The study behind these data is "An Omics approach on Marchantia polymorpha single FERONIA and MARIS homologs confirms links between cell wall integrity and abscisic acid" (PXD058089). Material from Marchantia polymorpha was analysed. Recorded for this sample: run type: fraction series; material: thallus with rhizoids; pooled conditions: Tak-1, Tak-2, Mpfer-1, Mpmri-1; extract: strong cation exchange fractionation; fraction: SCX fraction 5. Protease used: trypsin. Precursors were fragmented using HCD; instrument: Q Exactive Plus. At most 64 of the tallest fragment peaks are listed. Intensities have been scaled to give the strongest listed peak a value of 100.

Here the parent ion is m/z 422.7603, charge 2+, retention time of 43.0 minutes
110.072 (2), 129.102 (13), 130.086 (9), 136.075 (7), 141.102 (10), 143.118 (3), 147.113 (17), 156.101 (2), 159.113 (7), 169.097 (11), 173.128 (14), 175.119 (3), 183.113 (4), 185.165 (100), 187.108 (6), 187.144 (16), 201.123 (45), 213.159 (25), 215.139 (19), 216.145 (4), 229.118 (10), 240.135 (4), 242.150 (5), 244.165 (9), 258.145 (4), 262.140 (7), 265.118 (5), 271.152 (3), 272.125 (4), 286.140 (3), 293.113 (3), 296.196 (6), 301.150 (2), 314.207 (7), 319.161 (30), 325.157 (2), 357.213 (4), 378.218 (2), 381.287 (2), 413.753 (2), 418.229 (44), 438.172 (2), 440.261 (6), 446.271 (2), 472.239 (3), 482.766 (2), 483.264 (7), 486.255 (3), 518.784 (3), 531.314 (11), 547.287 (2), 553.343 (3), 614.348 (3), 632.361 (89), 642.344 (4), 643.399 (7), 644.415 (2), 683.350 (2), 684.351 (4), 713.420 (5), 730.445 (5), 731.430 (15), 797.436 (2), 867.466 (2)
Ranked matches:
#1 LVTIVGDK (prob. 99%)
Explained intensity: 74%
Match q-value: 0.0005
Precursor neutral mass: 843.506 Da
Annotated peaks:
y1-H2O: 129.102
y1-NH3: 130.086
y1: 147.113
VT-CO internal: 173.128
VT-H2O internal: 183.113
a2: 185.165
TI-CO internal: 187.144
VT internal: 201.123
b2: 213.159
TI internal: 215.139
y2: 262.140
VGD internal: 272.125
b3-H2O: 296.196
y3-H2O: 301.150
b3: 314.207
y3: 319.161
y7-H2O^2+: 357.213
precursor-H2O^2+: 413.753
y4: 418.229
y5: 531.314
y6-H2O: 614.348
y6: 632.361
y7-H2O: 713.420
y7: 731.430